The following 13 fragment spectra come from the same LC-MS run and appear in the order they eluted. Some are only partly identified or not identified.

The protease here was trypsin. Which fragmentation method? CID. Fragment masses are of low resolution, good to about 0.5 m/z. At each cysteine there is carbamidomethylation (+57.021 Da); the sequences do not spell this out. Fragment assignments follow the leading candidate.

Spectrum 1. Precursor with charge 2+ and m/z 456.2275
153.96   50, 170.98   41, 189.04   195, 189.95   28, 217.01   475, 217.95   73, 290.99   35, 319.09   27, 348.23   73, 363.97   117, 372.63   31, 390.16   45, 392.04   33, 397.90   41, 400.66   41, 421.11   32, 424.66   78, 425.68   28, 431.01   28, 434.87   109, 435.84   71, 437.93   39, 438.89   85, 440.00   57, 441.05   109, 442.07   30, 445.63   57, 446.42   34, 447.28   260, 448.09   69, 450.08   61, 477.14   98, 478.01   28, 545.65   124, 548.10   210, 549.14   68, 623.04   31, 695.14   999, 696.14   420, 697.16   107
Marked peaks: 290.99 (y3 +GSK), 390.16 (y4 +V), 477.14 (y5 +S), 548.10 (y6 +A), 695.14 (y7 +F), 217.01 (b2 +SE), 363.97 (b3 +F), 434.87 (b4 +A), 189.04 (a2), 447.28 (precursor-H2O 2+), 478.01 (y5 13C), 549.14 (y6 13C), 696.14 (y7 13C)
Candidate sequences:
1. SEFASVGSK [almost certain, 99%]
Precursor mass error: +0.9 ppm; Neutral mass: 910.440 Da; Stretches of unproven order: S1-E2, G7-K9

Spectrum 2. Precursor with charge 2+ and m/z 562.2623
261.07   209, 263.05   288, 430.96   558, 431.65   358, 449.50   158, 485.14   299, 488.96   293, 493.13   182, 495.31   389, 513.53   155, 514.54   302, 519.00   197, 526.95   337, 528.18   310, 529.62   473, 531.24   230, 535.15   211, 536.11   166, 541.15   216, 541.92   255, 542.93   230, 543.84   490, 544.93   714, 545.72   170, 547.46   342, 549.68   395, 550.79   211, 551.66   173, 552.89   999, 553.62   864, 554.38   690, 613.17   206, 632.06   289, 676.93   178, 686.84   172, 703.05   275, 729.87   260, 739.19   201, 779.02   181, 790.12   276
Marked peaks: 261.07 (y2 +NK), 485.14 (y4 +SH), 632.06 (y5 +F), 703.05 (y6 +A), 790.12 (y7 +S), 430.96 (y8 2+ +A), 263.05 (b2 +FD), 552.89 (precursor-H2O 2+)
Candidate sequences:
1. FDASAFSHNK [almost certain, 99%]
Precursor mass error: +0.6 ppm; Neutral mass: 1122.510 Da; Stretches of unproven order: F1-D2, S7-H8, N9-K10

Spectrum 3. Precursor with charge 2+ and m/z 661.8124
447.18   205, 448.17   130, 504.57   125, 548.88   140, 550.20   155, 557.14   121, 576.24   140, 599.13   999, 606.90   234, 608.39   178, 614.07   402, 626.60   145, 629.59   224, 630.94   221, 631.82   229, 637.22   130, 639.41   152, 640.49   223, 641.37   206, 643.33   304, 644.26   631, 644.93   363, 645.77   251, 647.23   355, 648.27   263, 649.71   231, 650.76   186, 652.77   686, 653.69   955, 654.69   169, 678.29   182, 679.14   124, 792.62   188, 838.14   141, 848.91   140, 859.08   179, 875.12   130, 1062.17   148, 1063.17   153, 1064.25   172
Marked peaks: 614.07 (y6), 652.77 (precursor-H2O 2+), 653.69 (precursor-NH3 2+)
Candidate sequences:
1. GGFVSNM[Oxidation]PGDVAR [about even, 60%]
2. something unlisted [about even, 40%]
Neutral mass: 1321.610 Da

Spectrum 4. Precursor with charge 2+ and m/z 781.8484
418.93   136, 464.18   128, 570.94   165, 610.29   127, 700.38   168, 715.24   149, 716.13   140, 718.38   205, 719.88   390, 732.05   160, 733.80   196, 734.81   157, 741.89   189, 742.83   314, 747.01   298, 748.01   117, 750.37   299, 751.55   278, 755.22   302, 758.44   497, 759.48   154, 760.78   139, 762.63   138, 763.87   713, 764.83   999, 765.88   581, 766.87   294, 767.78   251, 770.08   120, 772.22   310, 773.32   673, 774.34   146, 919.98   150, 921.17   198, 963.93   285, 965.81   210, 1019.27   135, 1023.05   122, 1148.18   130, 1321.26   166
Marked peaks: 1019.27 (y9), 772.22 (b7)
Candidate sequences:
1. TPSEEVEASEMEPK [highly likely, 90%]
Precursor mass error: +0.3 ppm; Neutral mass: 1561.682 Da; Stretches of unproven order: T1-E5, V6-E7, A8-K14

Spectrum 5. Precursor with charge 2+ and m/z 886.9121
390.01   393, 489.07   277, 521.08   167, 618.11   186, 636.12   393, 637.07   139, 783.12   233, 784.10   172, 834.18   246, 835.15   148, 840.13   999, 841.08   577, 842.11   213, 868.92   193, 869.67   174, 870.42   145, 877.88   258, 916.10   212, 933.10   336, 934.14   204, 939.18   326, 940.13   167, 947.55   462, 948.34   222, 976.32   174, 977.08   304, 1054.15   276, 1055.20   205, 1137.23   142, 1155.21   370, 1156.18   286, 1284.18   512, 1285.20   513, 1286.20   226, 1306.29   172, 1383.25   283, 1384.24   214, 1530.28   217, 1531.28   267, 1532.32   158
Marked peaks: 521.08 (y4), 636.12 (y5 +D), 783.12 (y6 +F), 840.13 (y7 +G), 939.18 (y8 +V), 1054.15 (y9 +D), 1155.21 (y10 +T), 1284.18 (y11 +E), 1383.25 (y12 +V), 1530.28 (y13 +F), 390.01 (b3 +NQF), 489.07 (b4 +V), 618.11 (b5 +E), 834.18 (b7 +TD), 933.10 (b8 +V), 1137.23 (b10 +GF), 916.10 (b8-NH3), 877.88 (precursor-H2O 2+), 637.07 (y5 13C), 835.15 (b7 13C), 841.08 (y7 13C), 934.14 (b8 13C), 940.13 (y8 13C), 1055.20 (y9 13C), 1156.18 (y10 13C), 1285.20 (y11 13C), 1384.24 (y12 13C)
Candidate sequences:
1. NQFVETDVGFDTICK [almost certain, 99%]
Precursor mass error: +0.5 ppm; Neutral mass: 1771.810 Da; Stretches of unproven order: N1-Q2, T12-K15

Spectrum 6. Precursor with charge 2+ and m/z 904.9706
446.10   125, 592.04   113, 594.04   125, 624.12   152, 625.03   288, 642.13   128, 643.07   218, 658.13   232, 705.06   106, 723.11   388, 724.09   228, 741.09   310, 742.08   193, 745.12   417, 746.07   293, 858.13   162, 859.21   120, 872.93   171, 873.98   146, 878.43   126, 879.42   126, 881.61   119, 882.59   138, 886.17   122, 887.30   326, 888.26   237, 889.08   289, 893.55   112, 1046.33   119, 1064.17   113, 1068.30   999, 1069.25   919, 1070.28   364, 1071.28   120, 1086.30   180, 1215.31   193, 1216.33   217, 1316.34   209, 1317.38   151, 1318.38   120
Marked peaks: 446.10 (y4), 658.13 (y6 +PD), 745.12 (y7 +S), 858.13 (y8 +L), 1068.30 (y10 +PI), 1215.31 (y11 +F), 1316.34 (y12 +T), 594.04 (b5), 741.09 (b6 +F), 1064.17 (b9 +PIL), 723.11 (b6-H2O), 1046.33 (b9-H2O), 724.09 (b6-H2O 13C), 742.08 (b6 13C), 1317.38 (y12 13C)
Candidate sequences:
1. YSEITFPILSPDPTTK [highly likely, 90%]
Precursor mass error: +1.3 ppm; Neutral mass: 1807.927 Da; Stretches of unproven order: Y1-I4, P7-I8, P11-D12, P13-K16

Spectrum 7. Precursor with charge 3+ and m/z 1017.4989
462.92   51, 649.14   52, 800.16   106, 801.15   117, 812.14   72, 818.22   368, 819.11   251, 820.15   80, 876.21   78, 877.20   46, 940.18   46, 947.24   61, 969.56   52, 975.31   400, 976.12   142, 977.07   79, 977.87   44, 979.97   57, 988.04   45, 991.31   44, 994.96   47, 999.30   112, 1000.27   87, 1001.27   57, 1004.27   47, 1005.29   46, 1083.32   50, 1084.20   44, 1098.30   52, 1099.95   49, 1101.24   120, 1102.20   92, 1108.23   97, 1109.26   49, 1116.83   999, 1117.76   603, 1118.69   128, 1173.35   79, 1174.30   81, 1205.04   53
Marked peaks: 462.92 (y4), 649.14 (y6 +GE), 876.21 (y9 +GGL), 947.24 (y10 +A), 975.31 (y20 2+), 1173.35 (y24 2+), 818.22 (b8), 800.16 (b8-H2O), 1083.32 (b11-H2O), 801.15 (b8-NH3 or y8-H2O), 1116.83 (y23 2+ or b23 2+), 819.11 (b8 13C), 877.20 (y9 13C)
Candidate sequences:
1. SAAQFSLIPSVPSTADDSLSEAGGLGESTQK [highly likely, 90%]
Precursor mass error: +0.7 ppm; Neutral mass: 3049.475 Da; Stretches of unproven order: S1-L7, P9-V11, P12-E21, G23-L25, G26-E27, S28-K31

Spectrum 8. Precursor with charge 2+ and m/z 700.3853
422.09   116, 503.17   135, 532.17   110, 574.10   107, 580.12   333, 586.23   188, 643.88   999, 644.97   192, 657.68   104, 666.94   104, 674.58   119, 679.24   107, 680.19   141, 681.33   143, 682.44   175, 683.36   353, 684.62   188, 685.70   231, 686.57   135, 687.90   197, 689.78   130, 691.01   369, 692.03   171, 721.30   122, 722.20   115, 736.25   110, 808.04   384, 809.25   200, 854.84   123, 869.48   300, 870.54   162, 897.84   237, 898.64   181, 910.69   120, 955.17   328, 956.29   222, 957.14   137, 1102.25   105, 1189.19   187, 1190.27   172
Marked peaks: 422.09 (y3 +FQK), 721.30 (y6 +SVL), 808.04 (y7 +S), 955.17 (y8 +F), 1102.25 (y9 +F), 1189.19 (y10 +S), 643.88 (y11 2+ +P), 574.10 (b5-H2O), 691.01 (precursor-H2O 2+), 956.29 (y8 13C), 1190.27 (y10 13C)
Candidate sequences:
1. LPSFFSSVLFQK [almost certain, 99%]
Precursor mass error: +0.9 ppm; Neutral mass: 1398.756 Da; Stretches of unproven order: S7-L9, F10-K12

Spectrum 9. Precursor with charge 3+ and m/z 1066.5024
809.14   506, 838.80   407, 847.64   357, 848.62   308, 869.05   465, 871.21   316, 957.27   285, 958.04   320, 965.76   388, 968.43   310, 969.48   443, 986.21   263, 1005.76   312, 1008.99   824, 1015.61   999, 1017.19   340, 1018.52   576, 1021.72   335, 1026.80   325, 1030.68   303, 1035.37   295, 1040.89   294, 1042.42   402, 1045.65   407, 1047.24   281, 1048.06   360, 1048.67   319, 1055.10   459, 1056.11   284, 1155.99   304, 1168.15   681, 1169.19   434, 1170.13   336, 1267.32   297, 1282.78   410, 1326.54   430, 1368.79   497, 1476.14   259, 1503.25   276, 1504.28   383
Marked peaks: 869.05 (y7), 1055.10 (y8 +W), 1168.15 (y9 +L), 1267.32 (y10 +V), 847.64 (y14 2+), 1030.68 (y17 2+ +HID), 1282.78 (y21 2+), 1008.99 (y25 3+), 1503.25 (b13), 965.76 (b17 2+), 1015.61 (b18 2+ +V), 1476.14 (b25 2+), 957.27 (b17-NH3 2+ or b17-H2O 2+), 1056.11 (y8 13C), 1169.19 (y9 13C)
Candidate sequences:
1. TAVM[Oxidation]QSFIEDHIDPSGWVLWDQYTNTK [highly likely, 90%]
Precursor mass error: +1.3 ppm; Neutral mass: 3196.485 Da; Stretches of unproven order: T1-A2, V3-S6, F7-D10, H11-D13, P14-W17, D21-N25, T26-K27

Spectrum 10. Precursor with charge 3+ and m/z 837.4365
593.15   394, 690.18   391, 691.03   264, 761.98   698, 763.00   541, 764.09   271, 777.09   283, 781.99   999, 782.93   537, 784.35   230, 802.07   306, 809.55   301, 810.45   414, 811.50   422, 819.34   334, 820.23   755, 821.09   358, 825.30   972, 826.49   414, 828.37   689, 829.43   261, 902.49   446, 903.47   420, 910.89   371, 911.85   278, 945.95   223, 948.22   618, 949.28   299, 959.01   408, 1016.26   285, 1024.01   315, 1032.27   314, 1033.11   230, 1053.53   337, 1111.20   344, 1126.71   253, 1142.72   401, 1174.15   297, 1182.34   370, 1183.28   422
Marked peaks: 593.15 (y5), 948.22 (y9), 1111.20 (y10 +Y), 819.34 (y16 2+), 910.89 (y18 2+ +SP), 1032.27 (y20 2+ +EI), 1174.15 (y23 2+ +GNI), 690.18 (b6), 777.09 (b7 +S), 1016.26 (b10 +PAA), 781.99 (b15 2+), 810.45 (b16 2+ +G), 1182.34 (b23 2+), 949.28 (y9 13C)
Candidate sequences:
1. YGNIEISPAAGVLNYGQGLFEGLK [highly likely, 90%]
Precursor mass error: +0.9 ppm; Neutral mass: 2509.288 Da; Stretches of unproven order: G2-I4, E5-I6, G11-N14, Q17-L19, F20-L23

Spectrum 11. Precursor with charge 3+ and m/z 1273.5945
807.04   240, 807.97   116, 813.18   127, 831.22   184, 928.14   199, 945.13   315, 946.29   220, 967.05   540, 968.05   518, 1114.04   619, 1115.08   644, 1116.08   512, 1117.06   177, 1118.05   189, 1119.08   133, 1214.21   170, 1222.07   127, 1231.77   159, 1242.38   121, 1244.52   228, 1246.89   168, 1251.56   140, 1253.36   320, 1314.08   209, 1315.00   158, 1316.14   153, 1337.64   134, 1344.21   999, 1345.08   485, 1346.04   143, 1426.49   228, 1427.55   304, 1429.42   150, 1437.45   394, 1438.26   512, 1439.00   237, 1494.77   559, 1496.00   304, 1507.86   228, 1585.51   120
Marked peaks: 807.04 (y7), 967.05 (y8 +C), 1114.04 (y9 +F), 1314.08 (y11 +TV), 1427.55 (y12 +L), 1118.05 (y20 2+), 1231.77 (y22 2+ +NI), 1437.45 (y26 2+), 1494.77 (y27 2+ +N), 831.22 (b8), 945.13 (b9 +N), 1253.36 (b24 2+), 1426.49 (b27 2+ +TVF), 813.18 (b8-H2O), 928.14 (b9-NH3), 1344.21 (b26-H2O 2+), 807.97 (y7 13C), 946.29 (b9 13C), 1315.00 (y11 13C)
Candidate sequences:
1. VFADTLLANPDAENIYTSNVEGGLTVFCPMDDAMK [highly likely, 90%]
Precursor mass error: +2.4 ppm; Neutral mass: 3817.762 Da; Stretches of unproven order: V1-A8, P10-E13, N14-I15, Y16-G23, T25-V26, P29-K35

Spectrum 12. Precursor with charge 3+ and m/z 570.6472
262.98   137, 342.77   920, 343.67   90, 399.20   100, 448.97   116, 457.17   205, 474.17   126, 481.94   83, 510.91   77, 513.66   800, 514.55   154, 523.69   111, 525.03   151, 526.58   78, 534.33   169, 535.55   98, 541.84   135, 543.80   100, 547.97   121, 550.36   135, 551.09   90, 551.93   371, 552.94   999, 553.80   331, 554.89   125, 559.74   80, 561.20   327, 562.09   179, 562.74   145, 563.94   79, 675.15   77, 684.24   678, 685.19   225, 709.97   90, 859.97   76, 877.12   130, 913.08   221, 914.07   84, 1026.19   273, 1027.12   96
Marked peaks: 474.17 (y4), 684.24 (y6 +PL), 342.77 (y6 2+), 399.20 (y7 2+ +I), 913.08 (b7), 1026.19 (b8 +I), 513.66 (b8 2+), 675.15 (b11 2+ +PLL), 552.94 (b9-H2O 2+), 685.19 (y6 13C), 914.07 (b7 13C), 1027.12 (b8 13C)
Candidate sequences:
1. DQLQEWLIPLLEGR [about even, 60%]
2. something unlisted [about even, 40%]
Neutral mass: 1708.920 Da

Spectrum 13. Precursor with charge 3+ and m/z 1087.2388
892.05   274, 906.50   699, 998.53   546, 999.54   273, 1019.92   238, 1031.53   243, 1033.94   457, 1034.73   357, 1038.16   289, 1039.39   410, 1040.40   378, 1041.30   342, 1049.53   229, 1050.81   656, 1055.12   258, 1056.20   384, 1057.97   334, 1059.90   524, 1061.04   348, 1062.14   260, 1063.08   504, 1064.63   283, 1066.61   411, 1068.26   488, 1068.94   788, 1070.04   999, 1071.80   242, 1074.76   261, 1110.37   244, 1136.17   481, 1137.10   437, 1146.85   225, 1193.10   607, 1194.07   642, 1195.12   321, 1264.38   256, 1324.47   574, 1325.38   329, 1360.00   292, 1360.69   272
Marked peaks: 892.05 (y9), 1039.39 (y10 +F), 1136.17 (y11 +P), 1193.10 (y12 +G), 1264.38 (y13 +A), 1110.37 (y23 2+), 1324.47 (y27 2+), 1360.00 (y28 2+ +A), 906.50 (b19 2+), 998.53 (b21 2+ +LA), 1033.94 (b22 2+ +A), 1137.10 (y11 13C)
Candidate sequences:
1. GSIGIIAPM[Oxidation]AIGFIVGANILAAGPFSGGSM[Oxidation]NPAR [about even, 60%]
2. something unlisted [about even, 40%]
Neutral mass: 3258.695 Da